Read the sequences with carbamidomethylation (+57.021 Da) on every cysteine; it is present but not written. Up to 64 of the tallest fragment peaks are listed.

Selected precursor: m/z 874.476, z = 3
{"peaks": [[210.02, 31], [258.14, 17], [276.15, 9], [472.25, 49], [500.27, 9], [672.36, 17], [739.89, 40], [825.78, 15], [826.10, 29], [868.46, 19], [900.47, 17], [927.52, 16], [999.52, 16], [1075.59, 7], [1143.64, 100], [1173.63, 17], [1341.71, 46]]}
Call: RSLDTPMVVLGTAHPVKFPEAVEK, probability 90%
Theoretical neutral mass: 2620.4047 Da
Explained intensity: 80%
Bond coverage: 7 of 23
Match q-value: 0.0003
From protein: Threonine synthase (thrC, Q88MU7)
Residues: 399-422
Taxon: Pseudomonas putida
Neutral mass: 2620.406 Da
Order taken from the database: R1-D4, T5-V8, L10-A13, P15-F18, P19-V22, E23-K24
Annotated peaks: 258.14 = y2-H2O, 276.15 = y2, 472.25 = b4, 500.27 = b9^2, 672.36 = y6, 739.89 = b14^2, 868.46 = precursor-H2O^3, 900.47 = b8, 999.52 = b9, 1075.59 = y20^2, 1143.64 = y10, 1173.63 = b22^2, 1341.71 = b13

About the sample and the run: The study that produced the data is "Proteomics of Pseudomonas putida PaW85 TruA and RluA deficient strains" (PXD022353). Sampled organism(s): Pseudomonas putida KT2440. Recorded for this sample: strain: PaW85 (KT2440 isogenic); material: whole cells; genotype: wild type; medium: M9 glucose + casamino acids; time: mid-log phase. The protease here was trypsin. The instrument was LTQ Orbitrap XL.